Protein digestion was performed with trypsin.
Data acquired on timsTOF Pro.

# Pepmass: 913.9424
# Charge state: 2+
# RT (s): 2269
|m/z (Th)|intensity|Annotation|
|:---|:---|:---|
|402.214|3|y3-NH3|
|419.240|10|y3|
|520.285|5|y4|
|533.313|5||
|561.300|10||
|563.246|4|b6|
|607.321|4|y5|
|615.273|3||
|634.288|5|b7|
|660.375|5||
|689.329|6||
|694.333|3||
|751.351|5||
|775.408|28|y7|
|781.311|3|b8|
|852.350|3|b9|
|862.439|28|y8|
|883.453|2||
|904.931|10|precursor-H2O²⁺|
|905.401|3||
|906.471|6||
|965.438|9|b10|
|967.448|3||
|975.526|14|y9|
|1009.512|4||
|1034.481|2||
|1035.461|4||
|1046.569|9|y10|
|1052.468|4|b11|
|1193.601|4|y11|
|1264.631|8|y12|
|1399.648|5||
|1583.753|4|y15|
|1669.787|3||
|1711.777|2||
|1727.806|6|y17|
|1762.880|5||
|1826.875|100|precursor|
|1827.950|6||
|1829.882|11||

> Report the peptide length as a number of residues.
Number of residues: 18.

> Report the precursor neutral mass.
1825.870 Da, calculated as (m/z − 1.00728) × 2.

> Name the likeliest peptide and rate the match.
VGSFGDAM(ox)ALSPASTPFR, probability 99%

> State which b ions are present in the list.
b6, b7, b8, b9, b10 and b11.

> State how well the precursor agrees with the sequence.
The theoretical m/z is 913.9407, which gives an error of +1.8 ppm.

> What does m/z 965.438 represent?
m/z 965.438: b10, the first 10 residues (VGSFGDAMAL), charge 1+.

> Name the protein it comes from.
Glutamine-dependent NAD(+) synthetase (nadE, A0A0H3CE54), residues 290 to 307.